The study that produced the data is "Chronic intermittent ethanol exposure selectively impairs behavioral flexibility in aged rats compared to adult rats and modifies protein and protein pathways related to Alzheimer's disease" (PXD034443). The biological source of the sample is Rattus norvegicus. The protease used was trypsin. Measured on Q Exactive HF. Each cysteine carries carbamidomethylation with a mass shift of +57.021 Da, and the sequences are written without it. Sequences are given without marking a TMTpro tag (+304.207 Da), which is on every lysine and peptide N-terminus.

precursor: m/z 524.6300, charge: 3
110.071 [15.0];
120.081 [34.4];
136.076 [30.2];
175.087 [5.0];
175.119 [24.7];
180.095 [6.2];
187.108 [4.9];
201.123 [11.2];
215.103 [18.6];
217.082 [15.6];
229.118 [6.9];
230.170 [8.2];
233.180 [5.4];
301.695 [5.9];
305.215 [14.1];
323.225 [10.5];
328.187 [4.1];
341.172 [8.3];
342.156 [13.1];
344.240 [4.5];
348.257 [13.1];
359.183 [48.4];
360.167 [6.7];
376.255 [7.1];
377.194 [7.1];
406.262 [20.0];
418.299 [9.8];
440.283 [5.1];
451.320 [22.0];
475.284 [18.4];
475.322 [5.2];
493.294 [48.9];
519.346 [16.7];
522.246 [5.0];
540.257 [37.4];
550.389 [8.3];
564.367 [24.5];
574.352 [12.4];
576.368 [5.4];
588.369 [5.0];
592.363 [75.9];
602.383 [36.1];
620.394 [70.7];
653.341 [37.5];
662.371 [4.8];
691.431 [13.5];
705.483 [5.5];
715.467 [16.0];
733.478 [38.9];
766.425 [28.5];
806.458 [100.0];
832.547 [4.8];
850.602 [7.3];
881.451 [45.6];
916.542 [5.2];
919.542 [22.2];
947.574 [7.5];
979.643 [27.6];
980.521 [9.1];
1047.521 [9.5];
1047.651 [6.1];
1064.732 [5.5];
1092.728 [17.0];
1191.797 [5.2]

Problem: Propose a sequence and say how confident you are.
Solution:
* TSVVDLLYW[Oxidation]R (good, 90%)

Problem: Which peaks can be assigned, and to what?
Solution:
ion	m/z
y1 +R	175.12
y2 +W[Oxidation]	377.19
y3 +Y	540.26
y4 +L	653.34
y5 +L	766.43
y6 +D	881.45
y7 +V	980.52
b1 +T	406.26
b2 +S	493.29
b3 +V	592.36
b4 +V	691.43
b5 +D	806.46
b6 +L	919.54
y2-H2O	359.18
y2-NH3	360.17
y3-H2O	522.25
b2-H2O	475.28
b3-H2O	574.35
a3	564.37
int SV	187.11
int DL-CO	201.12
int VD	215.10
int DL	229.12
int VDL	328.19
immonium Y	136.08
whole tag	305.22